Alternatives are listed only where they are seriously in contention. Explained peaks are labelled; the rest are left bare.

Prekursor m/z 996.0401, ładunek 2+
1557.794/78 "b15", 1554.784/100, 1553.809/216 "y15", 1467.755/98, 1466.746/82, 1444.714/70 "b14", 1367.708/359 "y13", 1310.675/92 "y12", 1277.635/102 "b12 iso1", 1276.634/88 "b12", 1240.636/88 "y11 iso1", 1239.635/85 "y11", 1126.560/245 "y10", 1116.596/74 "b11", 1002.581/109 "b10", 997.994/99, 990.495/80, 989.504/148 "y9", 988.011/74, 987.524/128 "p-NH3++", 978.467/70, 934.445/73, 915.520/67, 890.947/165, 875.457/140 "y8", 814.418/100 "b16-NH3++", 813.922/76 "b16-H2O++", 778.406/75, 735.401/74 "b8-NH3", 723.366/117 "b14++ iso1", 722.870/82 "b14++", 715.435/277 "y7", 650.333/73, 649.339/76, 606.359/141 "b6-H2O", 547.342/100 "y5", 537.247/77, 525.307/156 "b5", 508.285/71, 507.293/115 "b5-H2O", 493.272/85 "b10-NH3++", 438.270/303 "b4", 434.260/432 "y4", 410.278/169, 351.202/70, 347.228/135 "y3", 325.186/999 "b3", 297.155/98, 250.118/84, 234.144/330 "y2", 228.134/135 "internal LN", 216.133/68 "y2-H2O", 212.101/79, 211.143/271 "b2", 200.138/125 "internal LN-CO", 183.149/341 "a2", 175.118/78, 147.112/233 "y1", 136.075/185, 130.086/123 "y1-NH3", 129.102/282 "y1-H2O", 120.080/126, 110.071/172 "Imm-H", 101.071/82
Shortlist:
- PLNLSVGALHNC(+57.02)PAISLSK, probability 0.99
Formula: C87H147N25O26S; Protein: Zinc finger protein 217 (ZNF217, O75362); Organism: Homo sapiens

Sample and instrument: The sample comes from Homo sapiens. Fragmentation was carried out by HCD.